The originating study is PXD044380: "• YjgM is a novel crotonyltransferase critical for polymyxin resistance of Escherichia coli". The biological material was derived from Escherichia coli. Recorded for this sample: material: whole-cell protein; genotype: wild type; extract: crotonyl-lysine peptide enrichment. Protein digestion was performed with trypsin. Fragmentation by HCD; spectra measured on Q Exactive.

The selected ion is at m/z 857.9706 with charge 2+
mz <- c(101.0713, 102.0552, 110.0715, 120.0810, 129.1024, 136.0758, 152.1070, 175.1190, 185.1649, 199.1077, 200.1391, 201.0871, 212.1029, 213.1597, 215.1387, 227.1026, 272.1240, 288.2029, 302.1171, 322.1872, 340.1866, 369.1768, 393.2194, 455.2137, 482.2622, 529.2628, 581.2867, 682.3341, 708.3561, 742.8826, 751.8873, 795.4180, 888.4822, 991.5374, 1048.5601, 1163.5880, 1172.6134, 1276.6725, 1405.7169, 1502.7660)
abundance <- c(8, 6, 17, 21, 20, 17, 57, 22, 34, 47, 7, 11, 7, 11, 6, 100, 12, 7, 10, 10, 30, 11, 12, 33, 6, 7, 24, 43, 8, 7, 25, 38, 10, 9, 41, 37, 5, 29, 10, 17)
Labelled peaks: y1 (175.1190); y2 (322.1872); y5 (581.2867); y6 (682.3341); y7 (795.4180); y8 (991.5374); y9 (1048.5601); y10 (1163.5880); y11 (1276.6725); y12 (1405.7169); y13 (1502.7660); y13++ (751.8873); b2 (213.1597); y13-H2O++ (742.8826); a2 (185.1649); internal PE-CO (199.1077); internal LT (215.1387); internal PE (227.1026); internal LPE (340.1866); internal N(deam)GK(cr) (369.1768); internal PELN(deam) (455.2137); internal LN(deam)GK(cr) (482.2622); internal PELN(deam)GK(cr) (708.3561); immonium E (102.0552); immonium F (120.0810)
Peptide matches:
  VLPELN(deam)GK(cr)LTGMAFR - 90%
Modified residues: deamidation on N6 and crotonylation on K8; Chemical formula: C78H127N19O22S; Intensity explained: 75%; Bonds covered: 11 of 14; Protein match: Glyceraldehyde-3-phosphate dehydrogenase A (gapA, P0A9B4)